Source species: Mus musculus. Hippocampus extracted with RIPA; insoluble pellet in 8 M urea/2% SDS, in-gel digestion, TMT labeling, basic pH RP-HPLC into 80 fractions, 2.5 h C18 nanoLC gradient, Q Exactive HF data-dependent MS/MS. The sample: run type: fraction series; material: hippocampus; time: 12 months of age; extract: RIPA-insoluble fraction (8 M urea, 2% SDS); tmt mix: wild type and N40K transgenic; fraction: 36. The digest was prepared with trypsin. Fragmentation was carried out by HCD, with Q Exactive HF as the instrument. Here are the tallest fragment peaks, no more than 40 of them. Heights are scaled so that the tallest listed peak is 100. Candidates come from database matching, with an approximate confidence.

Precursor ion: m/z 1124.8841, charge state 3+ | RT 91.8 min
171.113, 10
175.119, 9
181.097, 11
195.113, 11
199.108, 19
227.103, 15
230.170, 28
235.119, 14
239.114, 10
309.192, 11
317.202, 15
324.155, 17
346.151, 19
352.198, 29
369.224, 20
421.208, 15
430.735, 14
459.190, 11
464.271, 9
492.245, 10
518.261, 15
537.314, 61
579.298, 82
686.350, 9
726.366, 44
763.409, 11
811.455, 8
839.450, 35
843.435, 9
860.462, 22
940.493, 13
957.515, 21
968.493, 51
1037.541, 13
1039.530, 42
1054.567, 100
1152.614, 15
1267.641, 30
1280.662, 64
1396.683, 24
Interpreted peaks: [(171.113, "internal PT-CO"), (175.119, "y1"), (181.097, "internal PT-H2O"), (195.113, "internal PP"), (199.108, "internal PT"), (227.103, "internal EP"), (230.170, "intact tag"), (235.119, "internal HP"), (239.114, "internal TH"), (317.202, "b1"), (324.155, "internal PEP"), (352.198, "y3-NH3"), (369.224, "y3"), (421.208, "internal PEPP"), (430.735, "y8 2+"), (459.190, "internal EPTM"), (464.271, "b2"), (492.245, "internal PPEPA"), (518.261, "internal PEPPP"), (537.314, "y5"), (579.298, "b3"), (726.366, "b4"), (763.409, "y7"), (811.455, "a5"), (839.450, "b5"), (843.435, "y8-NH3"), (860.462, "y8"), (940.493, "y9-NH3"), (957.515, "y9"), (968.493, "b6"), (1037.541, "y10-NH3"), (1039.530, "b7"), (1054.567, "y10"), (1152.614, "b8"), (1267.641, "b9"), (1280.662, "y12"), (1396.683, "b10")]
Sequence: (tmt)-SFDFLEALDEPTMETHPEPPPPEPAPPR, probability 99%
Calculated mass: 3371.6223 Da
Mass error: +2.4 ppm
Backbone bonds with an ion: 18 of 27
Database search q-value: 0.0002
Residues whose order the peaks leave open: P11-H16, P17-E18, P22-E23, P24-A25